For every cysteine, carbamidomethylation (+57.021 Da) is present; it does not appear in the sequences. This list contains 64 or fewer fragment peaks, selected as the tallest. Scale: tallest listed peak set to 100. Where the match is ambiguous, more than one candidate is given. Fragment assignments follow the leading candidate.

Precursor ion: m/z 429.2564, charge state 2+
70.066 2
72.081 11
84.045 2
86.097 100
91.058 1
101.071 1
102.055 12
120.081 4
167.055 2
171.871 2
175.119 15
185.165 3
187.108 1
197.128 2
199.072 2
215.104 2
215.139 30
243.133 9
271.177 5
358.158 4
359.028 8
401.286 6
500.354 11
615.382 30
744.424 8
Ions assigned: 86.097 [imm L/I], 215.139 [a2], 615.382 [y5], 175.119 [y1], 102.055 [imm E], 72.081 [imm V], 500.354 [y4], 243.133 [b2], 744.424 [y6], 401.286 [y3], 271.177 [y2-NH3], 358.158 [b3], 84.045 [imm E-H2O], 215.104 [int(DV)], 187.108 [int(DV-CO)]
Candidate: LEDVILR, 99%
PTMs: none; Molecular formula: C38H68N10O12; Theoretical neutral mass: 856.5018 Da; Share of listed intensity explained: 90%; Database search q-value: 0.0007

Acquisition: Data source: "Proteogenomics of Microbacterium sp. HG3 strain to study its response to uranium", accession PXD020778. The sample under study is from Microbacterium sp. Conditions of this sample: strain: HG3. Digestion enzyme: trypsin. Acquisition was done on Q Exactive HF.